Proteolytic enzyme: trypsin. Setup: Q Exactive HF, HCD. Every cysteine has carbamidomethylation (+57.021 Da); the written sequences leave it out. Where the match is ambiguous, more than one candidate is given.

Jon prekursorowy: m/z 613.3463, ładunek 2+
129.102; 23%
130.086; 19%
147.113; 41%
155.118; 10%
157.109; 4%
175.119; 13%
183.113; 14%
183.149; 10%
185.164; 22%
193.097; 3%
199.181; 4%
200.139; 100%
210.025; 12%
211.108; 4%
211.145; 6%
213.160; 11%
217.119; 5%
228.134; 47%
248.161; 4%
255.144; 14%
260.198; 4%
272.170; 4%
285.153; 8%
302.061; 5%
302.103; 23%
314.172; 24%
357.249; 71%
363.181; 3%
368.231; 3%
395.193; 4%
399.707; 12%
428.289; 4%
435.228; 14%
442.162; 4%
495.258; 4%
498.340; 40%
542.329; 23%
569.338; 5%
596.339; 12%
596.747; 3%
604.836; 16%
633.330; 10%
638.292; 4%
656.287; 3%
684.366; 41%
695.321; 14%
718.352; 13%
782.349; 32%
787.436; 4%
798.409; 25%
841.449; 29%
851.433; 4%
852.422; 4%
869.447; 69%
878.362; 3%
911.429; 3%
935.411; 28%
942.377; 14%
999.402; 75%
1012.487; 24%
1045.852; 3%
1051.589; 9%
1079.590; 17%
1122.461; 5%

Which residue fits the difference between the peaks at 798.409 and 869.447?
The residue mass of alanine (A) is 71.037, which matches the gap of 71.038.

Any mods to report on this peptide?
No, nothing to report.

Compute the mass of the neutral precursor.
1224.678 Da, where the mass equals 2 times (m/z − 1.00728).

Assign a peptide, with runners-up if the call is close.
- RVALEDNAPLK (99%)

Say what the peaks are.
129.102 y1-H2O; 130.086 y1-NH3; 147.113 y1; 260.198 y2; 314.172 ALE internal; 357.249 y3; 399.707 b7^2+; 428.289 y4; 435.228 b8^2+; 542.329 y5; 569.338 b5; 604.836 precursor-NH3^2+; 684.366 b6; 798.409 b7; 841.449 a8; 851.433 b8-H2O; 852.422 b8-NH3; 869.447 b8; 1051.589 y10-H2O; 1079.590 b10